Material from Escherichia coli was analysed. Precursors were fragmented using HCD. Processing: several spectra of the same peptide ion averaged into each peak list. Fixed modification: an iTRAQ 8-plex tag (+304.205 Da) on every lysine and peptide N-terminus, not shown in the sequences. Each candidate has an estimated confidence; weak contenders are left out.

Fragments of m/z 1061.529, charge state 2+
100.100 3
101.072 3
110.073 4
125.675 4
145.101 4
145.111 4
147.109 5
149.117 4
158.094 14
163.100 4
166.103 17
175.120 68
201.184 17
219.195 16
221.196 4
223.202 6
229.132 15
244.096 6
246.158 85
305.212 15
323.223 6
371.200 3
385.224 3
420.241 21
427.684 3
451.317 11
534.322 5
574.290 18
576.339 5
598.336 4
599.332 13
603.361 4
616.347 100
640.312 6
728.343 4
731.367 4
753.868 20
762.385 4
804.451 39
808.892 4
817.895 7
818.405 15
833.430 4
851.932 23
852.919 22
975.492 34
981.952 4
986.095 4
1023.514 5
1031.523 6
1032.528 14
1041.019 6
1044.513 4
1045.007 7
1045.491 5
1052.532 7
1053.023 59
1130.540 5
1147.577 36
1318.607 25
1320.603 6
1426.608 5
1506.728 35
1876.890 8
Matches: {"DRLDNNDMIDQLEAR": "99%"}
Molecular formula: C79[13C]7H144N27[15N]O32S
Monoisotopic mass: 2121.0427 Da
Backbone bonds with an ion: 10 of 14
Protein match: 4-hydroxy-3-methylbut-2-en-1-yl diphosphate synthase (flavodoxin) (ispG, P62620)
Taxon: Escherichia coli
Stretches of unproven order: L3-D4, M8-I9, L12-E13
Fragment annotation:
100.100 3 unknown
101.072 3 Imm-Q
110.073 4 unknown
125.675 4 unknown
145.101 4 unknown
145.111 4 unknown
147.109 5 unknown
149.117 4 unknown
158.094 14 y1-NH3
163.100 4 unknown
166.103 17 unknown
175.120 68 y1
201.184 17 unknown
219.195 16 unknown
221.196 4 unknown
223.202 6 unknown
229.132 15 y2-NH3
244.096 6 internal DQ
246.158 85 y2
305.212 15 cleaved tag
323.223 6 unknown
371.200 3 internal QLE
385.224 3 internal RLD
420.241 21 b1
427.684 3 unknown
451.317 11 unknown
534.322 5 unknown
574.290 18 b7++
576.339 5 b2
598.336 4 y5-H2O
599.332 13 y5-NH3
603.361 4 unknown
616.347 100 y5
640.312 6 unknown
728.343 4 unknown
731.367 4 y6
753.868 20 b10++
762.385 4 unknown
804.451 39 b4
808.892 4 b11-H2O++
817.895 7 b11++
818.405 15 unknown
833.430 4 unknown
851.932 23 y14++
852.919 22 unknown
975.492 34 y8
981.952 4 unknown
986.095 4 unknown
1023.514 5 unknown
1031.523 6 unknown
1032.528 14 b6
1041.019 6 unknown
1044.513 4 unknown
1045.007 7 unknown
1045.491 5 unknown
1052.532 7 p-H2O++
1053.023 59 p-NH3++
1130.540 5 b7-NH3
1147.577 36 b7
1318.607 25 y11
1320.603 6 unknown
1426.608 5 unknown
1506.728 35 b10
1876.890 8 b13